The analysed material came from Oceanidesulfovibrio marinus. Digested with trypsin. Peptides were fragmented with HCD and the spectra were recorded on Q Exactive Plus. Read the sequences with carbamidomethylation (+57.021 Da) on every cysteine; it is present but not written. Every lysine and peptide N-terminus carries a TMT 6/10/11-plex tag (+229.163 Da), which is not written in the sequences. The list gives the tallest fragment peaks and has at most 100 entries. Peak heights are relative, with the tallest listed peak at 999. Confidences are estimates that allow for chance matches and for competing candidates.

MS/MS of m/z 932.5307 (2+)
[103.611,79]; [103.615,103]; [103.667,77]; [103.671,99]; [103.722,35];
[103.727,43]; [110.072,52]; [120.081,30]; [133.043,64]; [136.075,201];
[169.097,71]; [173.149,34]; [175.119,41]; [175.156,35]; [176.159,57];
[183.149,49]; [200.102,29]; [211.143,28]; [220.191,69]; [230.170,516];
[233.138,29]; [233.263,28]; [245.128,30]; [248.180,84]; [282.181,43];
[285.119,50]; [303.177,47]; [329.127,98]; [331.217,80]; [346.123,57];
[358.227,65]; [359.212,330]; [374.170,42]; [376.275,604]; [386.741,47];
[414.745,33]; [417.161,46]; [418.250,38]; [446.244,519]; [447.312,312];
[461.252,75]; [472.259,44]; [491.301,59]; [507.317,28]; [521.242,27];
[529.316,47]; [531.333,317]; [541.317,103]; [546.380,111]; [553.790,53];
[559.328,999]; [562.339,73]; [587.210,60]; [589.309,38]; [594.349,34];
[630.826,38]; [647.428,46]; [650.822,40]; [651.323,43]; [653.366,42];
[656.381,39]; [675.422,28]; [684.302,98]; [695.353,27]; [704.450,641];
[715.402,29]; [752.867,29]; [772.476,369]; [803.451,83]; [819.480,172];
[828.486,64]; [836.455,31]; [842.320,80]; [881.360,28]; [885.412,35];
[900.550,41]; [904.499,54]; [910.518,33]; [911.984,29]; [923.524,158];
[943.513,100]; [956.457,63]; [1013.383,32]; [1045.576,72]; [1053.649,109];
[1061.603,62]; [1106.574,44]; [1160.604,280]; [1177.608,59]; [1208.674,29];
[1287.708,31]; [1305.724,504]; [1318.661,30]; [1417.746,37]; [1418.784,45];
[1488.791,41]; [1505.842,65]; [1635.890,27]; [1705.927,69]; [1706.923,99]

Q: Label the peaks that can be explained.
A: imm F at 120.08, int(LP-CO) at 183.15, int(LP) at 211.14, tag ion at 230.17, int(PF) at 245.13, a1 at 331.22, b1 at 359.21, int(PFE) at 374.17, y1 at 376.28, a2 at 418.25, b2 at 446.24, y2 at 447.31, a3 at 531.33, b3-H2O at 541.32, y3 at 546.38, b3 at 559.33, y4 at 647.43, y10++ at 653.37, b4 at 656.38, y5 at 704.45, b5 at 803.45, y6 at 819.48, parent-H2O++ at 923.52, b7 at 1045.58, y8 at 1061.60, b8 at 1160.60, y9 at 1208.67, y10-H2O at 1287.71, y10 at 1305.72, b10 at 1318.66, b11 at 1417.75, y12 at 1505.84

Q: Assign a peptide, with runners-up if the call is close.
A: ESLPFEIDGTVAK
Est. probability: 0.99